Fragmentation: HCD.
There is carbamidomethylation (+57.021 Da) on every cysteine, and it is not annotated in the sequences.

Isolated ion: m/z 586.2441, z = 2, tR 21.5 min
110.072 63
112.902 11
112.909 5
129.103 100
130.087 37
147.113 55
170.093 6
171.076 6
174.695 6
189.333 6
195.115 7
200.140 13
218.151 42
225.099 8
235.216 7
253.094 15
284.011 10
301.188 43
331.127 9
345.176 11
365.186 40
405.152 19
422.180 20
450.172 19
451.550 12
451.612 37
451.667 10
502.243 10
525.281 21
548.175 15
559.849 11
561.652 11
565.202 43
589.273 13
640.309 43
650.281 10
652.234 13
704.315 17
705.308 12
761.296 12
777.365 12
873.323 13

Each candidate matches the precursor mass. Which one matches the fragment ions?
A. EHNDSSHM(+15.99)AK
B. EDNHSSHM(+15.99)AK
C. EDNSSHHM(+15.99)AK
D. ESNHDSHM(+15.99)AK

D, which is ESNHDSHM(+15.99)AK.

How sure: near certain, 99%
Matched peaks:
| m/z | ion |
|---|---|
| 110.072 | Imm-H |
| 129.103 | y1-18 |
| 130.087 | y1-17 |
| 147.113 | y1 |
| 200.140 | y2-18 |
| 218.151 | y2 |
| 225.099 | SH internal |
| 253.094 | HD internal |
| 301.188 | y3-64 |
| 331.127 | b3 |
| 365.186 | y3 |
| 450.172 | b4-18 |
| 502.243 | y4 |
| 525.281 | y5-64 |
| 565.202 | b5-18 |
| 589.273 | y5 |
| 640.309 | y6-64 |
| 652.234 | b6-18 |
| 704.315 | y6 |
| 777.365 | y7-64 |